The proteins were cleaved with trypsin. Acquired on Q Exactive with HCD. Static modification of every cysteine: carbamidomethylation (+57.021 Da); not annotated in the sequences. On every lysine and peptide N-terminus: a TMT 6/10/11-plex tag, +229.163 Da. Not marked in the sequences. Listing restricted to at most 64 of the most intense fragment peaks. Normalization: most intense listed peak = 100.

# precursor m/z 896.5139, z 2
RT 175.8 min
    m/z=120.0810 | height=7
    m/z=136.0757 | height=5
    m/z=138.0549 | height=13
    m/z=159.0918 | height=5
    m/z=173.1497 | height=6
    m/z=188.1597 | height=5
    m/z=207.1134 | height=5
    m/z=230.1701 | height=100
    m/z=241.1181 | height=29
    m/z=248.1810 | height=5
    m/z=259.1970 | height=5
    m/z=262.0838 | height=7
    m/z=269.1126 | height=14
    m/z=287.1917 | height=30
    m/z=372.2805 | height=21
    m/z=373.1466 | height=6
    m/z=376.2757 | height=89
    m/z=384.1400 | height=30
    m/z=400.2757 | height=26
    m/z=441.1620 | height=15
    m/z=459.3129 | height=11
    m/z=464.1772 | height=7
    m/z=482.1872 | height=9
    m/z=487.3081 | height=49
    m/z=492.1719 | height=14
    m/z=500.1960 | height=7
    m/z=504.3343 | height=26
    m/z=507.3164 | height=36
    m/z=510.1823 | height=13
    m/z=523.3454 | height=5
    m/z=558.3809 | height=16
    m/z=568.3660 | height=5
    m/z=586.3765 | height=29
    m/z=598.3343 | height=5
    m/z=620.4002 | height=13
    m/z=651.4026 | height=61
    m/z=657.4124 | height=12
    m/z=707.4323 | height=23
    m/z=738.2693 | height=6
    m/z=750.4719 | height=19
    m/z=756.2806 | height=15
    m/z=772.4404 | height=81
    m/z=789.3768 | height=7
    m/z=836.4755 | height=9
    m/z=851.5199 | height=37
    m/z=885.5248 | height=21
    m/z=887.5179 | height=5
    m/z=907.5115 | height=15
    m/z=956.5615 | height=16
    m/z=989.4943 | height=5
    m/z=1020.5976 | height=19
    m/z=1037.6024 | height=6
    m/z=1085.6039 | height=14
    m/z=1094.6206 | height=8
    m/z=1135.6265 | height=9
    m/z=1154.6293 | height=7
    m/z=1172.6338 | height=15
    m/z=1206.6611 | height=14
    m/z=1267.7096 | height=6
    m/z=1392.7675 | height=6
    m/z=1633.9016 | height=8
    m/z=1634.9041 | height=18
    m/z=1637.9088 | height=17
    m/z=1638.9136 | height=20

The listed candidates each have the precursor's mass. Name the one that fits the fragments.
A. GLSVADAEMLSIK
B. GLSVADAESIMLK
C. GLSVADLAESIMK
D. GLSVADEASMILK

C, namely GLSVADLAESIMK. b and y ions with a match: 11 for A, 13 for B, 20 for C and 11 for D.

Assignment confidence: 99%
Labelled peaks: [(376.2757, "y1"), (507.3164, "y2"), (620.4002, "y3"), (707.4323, "y4"), (836.4755, "y5"), (907.5115, "y6"), (1020.5976, "y7"), (1135.6265, "y8"), (1206.6611, "y9"), (1392.7675, "y11"), (287.1917, "b1"), (400.2757, "b2"), (487.3081, "b3"), (586.3765, "b4"), (657.4124, "b5"), (772.4404, "b6"), (885.5248, "b7"), (956.5615, "b8"), (1085.6039, "b9"), (1172.6338, "b10"), (568.3660, "b4-H2O"), (1154.6293, "b10-H2O"), (1267.7096, "b11-H2O"), (259.1970, "a1"), (372.2805, "a2"), (459.3129, "a3"), (558.3809, "a4"), (887.5179, "precursor-H2O 2+"), (230.1701, "cleaved tag")]